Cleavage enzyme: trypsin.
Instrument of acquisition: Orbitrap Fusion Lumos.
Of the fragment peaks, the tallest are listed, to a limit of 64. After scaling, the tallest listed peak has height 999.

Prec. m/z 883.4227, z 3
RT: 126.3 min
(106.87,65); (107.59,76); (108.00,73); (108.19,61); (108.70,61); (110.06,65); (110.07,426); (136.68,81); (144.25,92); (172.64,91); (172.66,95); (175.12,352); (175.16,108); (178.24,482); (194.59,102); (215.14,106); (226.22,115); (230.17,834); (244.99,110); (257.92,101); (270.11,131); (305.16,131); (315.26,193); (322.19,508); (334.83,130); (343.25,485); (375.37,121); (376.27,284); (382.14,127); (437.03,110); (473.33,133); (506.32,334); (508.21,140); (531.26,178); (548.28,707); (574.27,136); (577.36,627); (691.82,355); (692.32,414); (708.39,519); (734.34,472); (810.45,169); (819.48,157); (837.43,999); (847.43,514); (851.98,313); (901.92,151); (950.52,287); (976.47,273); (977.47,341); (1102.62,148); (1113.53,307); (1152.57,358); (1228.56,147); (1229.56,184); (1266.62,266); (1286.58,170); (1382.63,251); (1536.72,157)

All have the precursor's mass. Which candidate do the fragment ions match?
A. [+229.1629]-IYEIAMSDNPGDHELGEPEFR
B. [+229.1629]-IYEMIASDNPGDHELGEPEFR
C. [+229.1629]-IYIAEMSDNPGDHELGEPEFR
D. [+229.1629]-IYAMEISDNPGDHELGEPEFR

Candidate D: [+229.1629]-IYAMEISDNPGDHELGEPEFR.

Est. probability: 99%
Matched peaks:
175.12,y1
322.19,y2
548.28,y4
734.34,y6
847.43,y7
976.47,y8
1113.53,y9
1228.56,y10
1382.63,y12
691.82,y12++
343.25,b1
506.32,b2
577.36,b3
708.39,b4
837.43,b5
950.52,b6
1152.57,b8
1266.62,b9
305.16,y2-NH3
531.26,y4-NH3
977.47,b16-H2O++
315.26,a1
270.11,int(PGD)
382.14,int(DHE)
110.07,H immonium
230.17,whole tag
692.32,y12++ M+1
1229.56,y10 M+1